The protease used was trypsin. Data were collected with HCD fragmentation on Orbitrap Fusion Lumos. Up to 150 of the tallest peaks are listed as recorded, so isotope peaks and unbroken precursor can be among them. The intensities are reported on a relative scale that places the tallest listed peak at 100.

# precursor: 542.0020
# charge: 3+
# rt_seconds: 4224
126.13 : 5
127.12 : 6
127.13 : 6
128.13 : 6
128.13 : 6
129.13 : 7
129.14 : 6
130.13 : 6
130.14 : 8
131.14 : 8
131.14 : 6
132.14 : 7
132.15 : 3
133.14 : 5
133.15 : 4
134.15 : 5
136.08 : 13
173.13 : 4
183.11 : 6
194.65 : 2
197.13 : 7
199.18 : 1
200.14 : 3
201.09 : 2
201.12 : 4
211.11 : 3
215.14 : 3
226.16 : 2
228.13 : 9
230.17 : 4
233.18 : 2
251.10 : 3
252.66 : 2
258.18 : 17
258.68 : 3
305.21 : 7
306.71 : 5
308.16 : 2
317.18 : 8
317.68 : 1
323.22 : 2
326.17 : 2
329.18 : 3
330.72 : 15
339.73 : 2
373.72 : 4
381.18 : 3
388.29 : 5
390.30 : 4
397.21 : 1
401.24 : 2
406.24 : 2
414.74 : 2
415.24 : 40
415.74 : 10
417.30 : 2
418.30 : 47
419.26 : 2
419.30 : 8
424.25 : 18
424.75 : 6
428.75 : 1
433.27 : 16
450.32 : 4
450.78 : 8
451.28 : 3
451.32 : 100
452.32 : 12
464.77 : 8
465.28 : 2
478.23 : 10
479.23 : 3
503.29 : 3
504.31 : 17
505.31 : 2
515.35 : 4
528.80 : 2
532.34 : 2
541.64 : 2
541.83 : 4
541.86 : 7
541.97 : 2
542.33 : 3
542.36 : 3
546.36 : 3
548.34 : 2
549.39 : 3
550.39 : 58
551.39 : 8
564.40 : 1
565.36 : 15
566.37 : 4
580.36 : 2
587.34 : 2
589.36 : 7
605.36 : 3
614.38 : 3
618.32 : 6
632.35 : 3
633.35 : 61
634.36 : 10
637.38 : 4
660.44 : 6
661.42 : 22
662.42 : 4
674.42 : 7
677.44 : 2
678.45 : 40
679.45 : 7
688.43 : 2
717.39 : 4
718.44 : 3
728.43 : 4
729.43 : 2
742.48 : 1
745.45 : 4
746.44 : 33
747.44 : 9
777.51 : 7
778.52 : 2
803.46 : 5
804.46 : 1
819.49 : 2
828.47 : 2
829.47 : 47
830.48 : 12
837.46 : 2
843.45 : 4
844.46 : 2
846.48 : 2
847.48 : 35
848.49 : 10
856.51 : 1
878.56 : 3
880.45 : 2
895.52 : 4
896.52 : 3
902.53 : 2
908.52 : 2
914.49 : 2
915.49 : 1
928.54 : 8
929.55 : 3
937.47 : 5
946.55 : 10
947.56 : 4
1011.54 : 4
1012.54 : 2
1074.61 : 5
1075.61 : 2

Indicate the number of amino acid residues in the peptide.
9 residues long.

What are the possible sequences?
[TMTpro]-QAELTVQVK[TMTpro]
Probability: 99%

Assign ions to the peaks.
451.32 = y1 | 226.16 = y1^2 | 550.39 = y2 | 678.45 = y3 | 339.73 = y3^2 | 777.51 = y4 | 878.56 = y5 | 433.27 = b1 | 504.31 = b2 | 633.35 = b3 | 746.44 = b4 | 847.48 = b5 | 946.55 = b6 | 1074.61 = b7 | 660.44 = y3-H2O | 661.42 = y3-NH3 | 728.43 = b4-H2O | 829.47 = b5-H2O | 928.54 = b6-H2O | 605.36 = a3 | 718.44 = a4 | 819.49 = a5 | 173.13 = int(TV-CO) | 183.11 = int(TV-H2O) | 197.13 = int(LT-H2O) | 200.14 = int(VQ-CO) | 201.09 = int(AE) | 201.12 = int(TV) | 215.14 = int(LT) | 228.13 = int(VQ) | 329.18 = int(TVQ) | 305.21 = whole tag | 126.13 = reporter ion | 127.12 = reporter ion | 127.13 = reporter ion | 128.13 = reporter ion | 128.13 = reporter ion | 129.13 = reporter ion | 129.14 = reporter ion | 130.13 = reporter ion | 130.14 = reporter ion | 131.14 = reporter ion | 131.14 = reporter ion | 132.14 = reporter ion | 132.15 = reporter ion | 133.14 = reporter ion | 133.15 = reporter ion | 134.15 = reporter ion | 452.32 = y1 iso1 | 505.31 = b2 iso1 | 551.39 = y2 iso1 | 634.36 = b3 iso1 | 662.42 = y3-NH3 iso1 | 679.45 = y3 iso1 | 729.43 = b4-H2O iso1 | 747.44 = b4 iso1 | 778.52 = y4 iso1 | 830.48 = b5-H2O iso1 | 848.49 = b5 iso1 | 929.55 = b6-H2O iso1 | 947.56 = b6 iso1 | 1075.61 = b7 iso1

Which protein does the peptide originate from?
Poliovirus receptor (PVR, P15151), residues 322 to 330.

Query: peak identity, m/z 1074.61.
The signal at m/z 1074.61 corresponds to b7, namely the first 7 residues (QAELTVQ), charge 1+.

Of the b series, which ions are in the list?
b1, b2, b3, b4, b5, b6 and b7.

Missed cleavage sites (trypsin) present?
No, none.